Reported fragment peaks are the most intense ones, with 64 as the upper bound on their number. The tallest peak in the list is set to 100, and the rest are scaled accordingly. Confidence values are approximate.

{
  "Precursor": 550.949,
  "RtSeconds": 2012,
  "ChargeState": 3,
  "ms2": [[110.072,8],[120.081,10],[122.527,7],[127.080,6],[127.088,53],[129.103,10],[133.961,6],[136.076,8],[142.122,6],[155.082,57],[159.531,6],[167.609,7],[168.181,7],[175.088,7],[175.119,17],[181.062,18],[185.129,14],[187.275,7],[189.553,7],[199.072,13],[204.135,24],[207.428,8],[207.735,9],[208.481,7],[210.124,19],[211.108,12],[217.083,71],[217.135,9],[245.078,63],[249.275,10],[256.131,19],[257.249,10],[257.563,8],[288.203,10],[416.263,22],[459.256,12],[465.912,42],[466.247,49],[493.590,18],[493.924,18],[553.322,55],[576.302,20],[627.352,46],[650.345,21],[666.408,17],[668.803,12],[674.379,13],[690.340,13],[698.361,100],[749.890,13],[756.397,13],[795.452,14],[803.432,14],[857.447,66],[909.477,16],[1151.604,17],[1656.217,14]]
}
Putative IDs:
1. GPTPFNQNQ[Deamidated]LHQLR [90%]
2. GPTPFNQN[Deamidated]QLHQLR [5%]
Positional isomers that this scan does not fully resolve.
PTMs: deamidation on Q9; Elemental formula: C72H111N23O22; Protein: SWI/SNF-related matrix-associated actin-dependent regulator of chromatin subfamily A member 4 (SMARCA4, P51532); Observed mass: 1649.825 Da; Order not shown by the fragments: G1-P2, P4-F5, N6-N8
Peak identities (first sequence): {"175.119": "y1", "288.203": "y2", "416.263": "y3", "553.322": "y4", "666.408": "y5", "795.452": "y6", "1151.604": "y9", "576.302": "y9++", "698.361": "y11++", "465.912": "y11+++", "155.082": "b2", "256.131": "b3", "127.088": "a2", "110.072": "imm H", "120.081": "imm F", "466.247": "y11+++ isotope"}

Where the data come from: Organism of origin: Homo sapiens. Digestion protease: trypsin. The data were collected using HCD fragmentation.